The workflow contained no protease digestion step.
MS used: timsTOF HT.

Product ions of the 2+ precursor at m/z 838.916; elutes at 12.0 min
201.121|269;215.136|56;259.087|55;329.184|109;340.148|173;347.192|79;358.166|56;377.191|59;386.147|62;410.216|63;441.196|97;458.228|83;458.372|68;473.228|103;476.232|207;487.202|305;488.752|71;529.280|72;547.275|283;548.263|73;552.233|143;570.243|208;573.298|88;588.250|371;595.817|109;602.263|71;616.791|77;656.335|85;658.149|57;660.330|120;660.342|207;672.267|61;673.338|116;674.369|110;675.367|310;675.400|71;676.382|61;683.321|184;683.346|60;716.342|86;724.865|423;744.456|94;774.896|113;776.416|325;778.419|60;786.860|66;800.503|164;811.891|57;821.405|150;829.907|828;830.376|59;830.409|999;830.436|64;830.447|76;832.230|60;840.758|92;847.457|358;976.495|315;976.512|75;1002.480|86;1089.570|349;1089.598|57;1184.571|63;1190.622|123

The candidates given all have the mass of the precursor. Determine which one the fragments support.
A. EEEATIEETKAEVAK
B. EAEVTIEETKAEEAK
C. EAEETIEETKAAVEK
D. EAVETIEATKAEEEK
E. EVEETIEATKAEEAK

The answer is E, EVEETIEATKAEEAK. The b and y ion matches total 0 for A, 6 for B, 0 for C, 0 for D and 18 for E.

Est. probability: 99%
Labelled peaks: y(3)+ 347.192, y(4)+ 476.232, y(5)+ 547.275, y(6)+ 675.367, y(7)+ 776.416, y(8)+ 847.457, y(9)+ 976.495, y(9)++ 488.752, y(10)+ 1089.570, y(11)+ 1190.622, y(11)++ 595.817, y(12)++ 660.342, y(13)++ 724.865, b(3)+ 358.166, b(4)+ 487.202, b(5)+ 588.250, b(7)+ 830.376, b(9)+ 1002.480, y(3)-H2O+ 329.184, y(4)-H2O+ 458.228, y(8)-NH3+ 830.436, y(13)-NH3++ 716.342, b(3)-H2O+ 340.148, b(5)-H2O+ 570.243, b(6)-H2O+ 683.321, b(11)-NH3+ 1184.571, a(2)+ 201.121, prec-H2O++ 829.907, prec-NH3++ 830.409